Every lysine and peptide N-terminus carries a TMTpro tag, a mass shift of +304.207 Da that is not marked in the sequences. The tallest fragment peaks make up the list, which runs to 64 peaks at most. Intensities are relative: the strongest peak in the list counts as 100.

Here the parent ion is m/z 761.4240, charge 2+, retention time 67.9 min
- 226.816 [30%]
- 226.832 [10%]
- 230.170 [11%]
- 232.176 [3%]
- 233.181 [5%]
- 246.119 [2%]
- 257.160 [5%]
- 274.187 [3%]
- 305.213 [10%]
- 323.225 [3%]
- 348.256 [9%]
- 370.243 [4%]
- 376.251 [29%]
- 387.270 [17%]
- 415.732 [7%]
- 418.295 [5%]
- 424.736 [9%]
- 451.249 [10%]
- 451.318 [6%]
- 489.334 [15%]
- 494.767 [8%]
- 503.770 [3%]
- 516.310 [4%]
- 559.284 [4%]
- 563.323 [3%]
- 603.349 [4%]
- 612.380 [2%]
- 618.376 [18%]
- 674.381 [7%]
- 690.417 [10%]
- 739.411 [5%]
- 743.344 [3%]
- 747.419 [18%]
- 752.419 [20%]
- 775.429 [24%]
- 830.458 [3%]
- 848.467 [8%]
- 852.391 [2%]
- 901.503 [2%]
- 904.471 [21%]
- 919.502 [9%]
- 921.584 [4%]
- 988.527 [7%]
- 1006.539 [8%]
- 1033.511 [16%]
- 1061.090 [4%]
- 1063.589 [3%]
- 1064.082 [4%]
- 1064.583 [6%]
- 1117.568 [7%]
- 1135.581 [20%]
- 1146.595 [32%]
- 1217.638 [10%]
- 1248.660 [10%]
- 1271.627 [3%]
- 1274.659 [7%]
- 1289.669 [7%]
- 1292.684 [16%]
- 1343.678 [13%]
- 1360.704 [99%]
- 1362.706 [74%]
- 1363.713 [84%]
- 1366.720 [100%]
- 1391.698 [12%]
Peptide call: ALEETASEIVR (almost certain, 99%)
PTMs: only the fixed ones
Formula: C59[13C]7H113N15[15N]2O23
Calculated monoisotopic mass: 1520.8371 Da
Precursor error: -2.4 ppm
Bond coverage: 9 of 10
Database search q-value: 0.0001
Residues whose order the peaks leave open: V10-R11
Marked peaks: 257.160: y2-NH3+ | 274.187: y2+ | 305.213: whole tag | 348.256: a1+ | 370.243: y3-NH3+ | 376.251: b1+ | 387.270: y3+ | 489.334: b2+ | 516.310: y4+ | 603.349: y5+ | 618.376: b3+ | 674.381: y6+ | 747.419: b4+ | 752.419: precursor-H2O++ | 775.429: y7+ | 830.458: b5-H2O+ | 848.467: b5+ | 904.471: y8+ | 919.502: b6+ | 988.527: b7-H2O+ | 1006.539: b7+ | 1033.511: y9+ | 1117.568: b8-H2O+ | 1135.581: b8+ | 1146.595: y10+ | 1248.660: b9+

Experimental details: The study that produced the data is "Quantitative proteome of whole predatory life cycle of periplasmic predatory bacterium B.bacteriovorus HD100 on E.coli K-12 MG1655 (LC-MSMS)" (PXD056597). The analysed material came from Bdellovibrio bacteriovorus HD100. Experimental condition: strain: HD100 and K-12 MG1655; material: cell pellet; genotype: wild type; medium: Ca/HEPES buffer. The proteins had been digested by trypsin. The spectra were recorded on Orbitrap Fusion Lumos.